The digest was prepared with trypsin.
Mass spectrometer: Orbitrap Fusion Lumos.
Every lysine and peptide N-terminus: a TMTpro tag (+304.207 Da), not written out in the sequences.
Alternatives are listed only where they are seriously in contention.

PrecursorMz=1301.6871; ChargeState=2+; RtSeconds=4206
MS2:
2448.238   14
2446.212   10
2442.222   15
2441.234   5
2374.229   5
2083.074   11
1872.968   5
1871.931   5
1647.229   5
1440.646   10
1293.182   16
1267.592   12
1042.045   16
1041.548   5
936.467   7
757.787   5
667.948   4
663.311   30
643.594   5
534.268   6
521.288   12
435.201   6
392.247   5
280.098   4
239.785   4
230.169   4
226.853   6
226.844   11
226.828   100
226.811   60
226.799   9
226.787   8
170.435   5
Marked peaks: y3 = 435.201; y4 = 534.268; y5 = 663.311; y10 = 1267.592; y13 = 1871.931; y13^2+ = 936.467; y15^2+ = 1041.548; b1 = 392.247; b2 = 521.288; precursor-NH3^2+ = 1293.182
ID: SEPIKGDVLNYDEVMER [0.90]
Modifications: only the fixed ones
Molecular formula: C101[13C]14H186N24[15N]4O37S
Calculated monoisotopic mass: 2601.3605 Da
Error: -0.3 ppm
Intensity explained: 25%
Backbone bonds with an ion: 7 of 16
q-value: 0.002
Neutral mass: 2601.360 Da
Residues the ladder does not order: P3-I4, K5-D7, V8-D12, M15-R17